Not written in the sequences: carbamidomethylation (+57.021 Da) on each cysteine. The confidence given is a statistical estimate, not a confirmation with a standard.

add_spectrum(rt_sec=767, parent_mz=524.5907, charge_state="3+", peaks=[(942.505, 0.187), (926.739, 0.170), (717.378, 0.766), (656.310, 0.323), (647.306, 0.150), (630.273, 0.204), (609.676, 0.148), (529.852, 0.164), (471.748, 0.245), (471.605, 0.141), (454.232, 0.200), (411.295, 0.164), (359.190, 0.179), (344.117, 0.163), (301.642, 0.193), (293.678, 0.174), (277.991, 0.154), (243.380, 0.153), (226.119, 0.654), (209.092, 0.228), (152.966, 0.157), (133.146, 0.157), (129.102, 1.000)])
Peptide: DKQEEPQPKKESE
Match confidence: toss-up
Matched peaks: y6 (717.378), y6(2+) (359.190), y8(2+) (471.748), b5 (630.273), y11-NH3(2+) (656.310), b2-H2O (226.119)

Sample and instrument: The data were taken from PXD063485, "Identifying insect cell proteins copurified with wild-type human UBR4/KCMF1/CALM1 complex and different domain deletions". Source species: Trichoplusia ni. The sample: strain: High Five cells; material: purified recombinant human UBR4/KCMF1/CALM1 complex with copurified insect proteins; extract: HisTrap affinity and size-exclusion purification. Proteolysis was carried out with Asp-N. The fragmentation method was HCD, and the measurements were made on Orbitrap Exploris 480.